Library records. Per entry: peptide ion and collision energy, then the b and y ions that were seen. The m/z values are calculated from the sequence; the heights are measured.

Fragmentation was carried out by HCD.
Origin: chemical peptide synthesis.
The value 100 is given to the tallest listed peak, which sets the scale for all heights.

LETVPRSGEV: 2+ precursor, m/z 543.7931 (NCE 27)
118.086 (I=2) (y1)
243.134 (I=45) (b2)
322.672 (I=4) (y6(2+))
344.182 (I=19) (b3)
443.250 (I=3) (b4)
485.254 (I=1) (b9(2+))
487.251 (I=1) (y9(2+))
547.283 (I=2) (y5)
644.336 (I=100) (y6)
743.405 (I=15) (y7)
844.452 (I=97) (y8)
969.500 (I=4) (b9)
973.495 (I=10) (y9)

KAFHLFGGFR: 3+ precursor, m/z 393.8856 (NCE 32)
175.119 (I=16) (y1)
242.637 (I=4) (b4(2+))
322.187 (I=2) (y2)
347.208 (I=2) (b3)
379.209 (I=7) (y3)
417.224 (I=19) (y7(2+))
436.230 (I=75) (y4)
484.267 (I=32) (b4)
490.759 (I=3) (y8(2+))
526.277 (I=4) (y9(2+))
583.299 (I=100) (y5)
597.351 (I=3) (b5)
696.383 (I=40) (y6)
833.442 (I=7) (y7)

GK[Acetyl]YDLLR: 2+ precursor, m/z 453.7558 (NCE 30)
175.119 (I=11) (y1)
228.134 (I=30) (b2)
288.203 (I=4) (y2)
391.198 (I=2) (b3)
401.287 (I=18) (y3)
425.245 (I=5) (y6(2+))
516.314 (I=26) (y4)
679.377 (I=100) (y5)

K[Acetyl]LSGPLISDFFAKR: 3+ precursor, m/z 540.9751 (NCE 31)
175.119 (I=10) (y1)
261.163 (I=2) (y4(2+))
263.155 (I=2) (b5(2+))
284.197 (I=14) (b2)
303.214 (I=3) (y2)
334.698 (I=10) (y5(2+))
371.229 (I=9) (b3)
374.251 (I=11) (y3)
376.239 (I=2) (b7(2+))
392.211 (I=4) (y6(2+))
428.250 (I=8) (b4)
435.727 (I=13) (y7(2+))
492.269 (I=7) (y8(2+))
521.319 (I=17) (y4)
525.303 (I=9) (b5)
548.811 (I=2) (y9(2+))
597.338 (I=34) (y10(2+))
625.848 (I=22) (y11(2+))
638.387 (I=27) (b6)
668.388 (I=27) (y5)
669.364 (I=73) (y12(2+))
725.906 (I=15) (y13(2+))
751.471 (I=3) (b7)
783.415 (I=22) (y6)
870.447 (I=100) (y7)
953.530 (I=2) (b9)
983.531 (I=32) (y8)
1096.615 (I=8) (y9)
1193.668 (I=1) (y10)

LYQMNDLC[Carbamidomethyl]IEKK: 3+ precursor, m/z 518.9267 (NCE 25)
147.113 (I=4) (y1)
275.208 (I=8) (y2)
277.155 (I=22) (b2)
339.186 (I=1) (y5(2+))
395.728 (I=7) (y6(2+))
404.250 (I=3) (y3)
405.213 (I=6) (b3)
453.242 (I=1) (y7(2+))
510.263 (I=8) (y8(2+))
517.334 (I=4) (y4)
575.783 (I=38) (y9(2+))
639.813 (I=100) (y10(2+))
677.365 (I=10) (y5)
704.834 (I=2) (b11(2+))
721.344 (I=75) (y11(2+))
765.324 (I=4) (b6)
790.449 (I=6) (y6)
905.476 (I=3) (y7)
1019.519 (I=7) (y8)
1150.559 (I=5) (y9)

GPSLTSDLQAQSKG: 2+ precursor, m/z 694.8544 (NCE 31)
155.081 (I=25) (b2)
204.134 (I=12) (y2)
242.114 (I=62) (b3)
291.166 (I=29) (y3)
355.198 (I=14) (b4)
419.225 (I=18) (y4)
456.245 (I=11) (b5)
490.262 (I=36) (y5)
543.277 (I=4) (b6)
618.321 (I=16) (y6)
657.338 (I=5) (b13(2+))
658.304 (I=5) (b7)
666.344 (I=8) (y13(2+))
731.405 (I=21) (y7)
771.388 (I=4) (b8)
846.432 (I=23) (y8)
899.447 (I=5) (b9)
933.464 (I=69) (y9)
970.484 (I=3) (b10)
1034.511 (I=100) (y10)
1098.543 (I=4) (b11)
1147.595 (I=18) (y11)
1234.627 (I=26) (y12)

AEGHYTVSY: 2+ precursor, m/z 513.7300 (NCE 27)
182.081 (I=92) (y1)
201.087 (I=5) (b2)
269.113 (I=100) (y2)
395.167 (I=9) (b4)
423.193 (I=7) (b8(2+))
558.231 (I=14) (b5)
659.278 (I=21) (b6)
758.347 (I=53) (b7)
826.373 (I=5) (y7)
845.379 (I=43) (b8)

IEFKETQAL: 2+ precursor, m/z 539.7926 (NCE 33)
132.102 (I=62) (y1)
203.139 (I=49) (y2)
243.134 (I=100) (b2)
331.198 (I=3) (y3)
374.697 (I=2) (b6(2+))
390.202 (I=8) (b3)
418.729 (I=2) (y7(2+))
432.245 (I=4) (y4)
438.727 (I=6) (b7(2+))
474.245 (I=3) (b8(2+))
518.297 (I=5) (b4)
561.288 (I=3) (y5)
647.340 (I=12) (b5)
689.383 (I=15) (y6)
748.388 (I=11) (b6)
836.451 (I=56) (y7)
876.446 (I=16) (b7)
947.483 (I=15) (b8)
965.494 (I=21) (y8)

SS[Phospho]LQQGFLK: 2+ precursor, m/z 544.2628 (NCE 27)
147.113 (I=46) (y1)
255.038 (I=9) (b2)
260.197 (I=31) (y2)
360.706 (I=8) (y6(2+))
407.265 (I=8) (y3)
417.248 (I=3) (y7(2+))
464.287 (I=49) (y4)
592.345 (I=83) (y5)
720.404 (I=100) (y6)
833.488 (I=17) (y7)

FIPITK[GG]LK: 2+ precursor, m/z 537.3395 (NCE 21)
261.160 (I=15) (b2)
407.263 (I=100) (y6(2+))
603.382 (I=2) (y4)
813.519 (I=44) (y6)

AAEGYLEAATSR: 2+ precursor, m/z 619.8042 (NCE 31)
143.081 (I=45) (b2)
175.119 (I=4) (y1)
262.151 (I=6) (y2)
272.124 (I=12) (b3)
329.146 (I=15) (b4)
363.199 (I=15) (y3)
374.203 (I=3) (y7(2+))
434.236 (I=25) (y4)
492.209 (I=11) (b5)
505.273 (I=58) (y5)
548.767 (I=4) (y10(2+))
584.286 (I=3) (y11(2+))
605.293 (I=5) (b6)
634.315 (I=94) (y6)
734.336 (I=2) (b7)
747.400 (I=100) (y7)
910.463 (I=30) (y8)
967.484 (I=71) (y9)
1096.527 (I=24) (y10)

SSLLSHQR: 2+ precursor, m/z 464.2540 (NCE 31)
175.071 (I=26) (b2)
175.119 (I=40) (y1)
264.138 (I=10) (y4(2+))
288.155 (I=16) (b3)
303.178 (I=19) (y2)
320.680 (I=18) (y5(2+))
377.222 (I=18) (y6(2+))
420.738 (I=9) (y7(2+))
440.236 (I=22) (y3)
527.268 (I=100) (y4)
640.353 (I=77) (y5)
753.437 (I=28) (y6)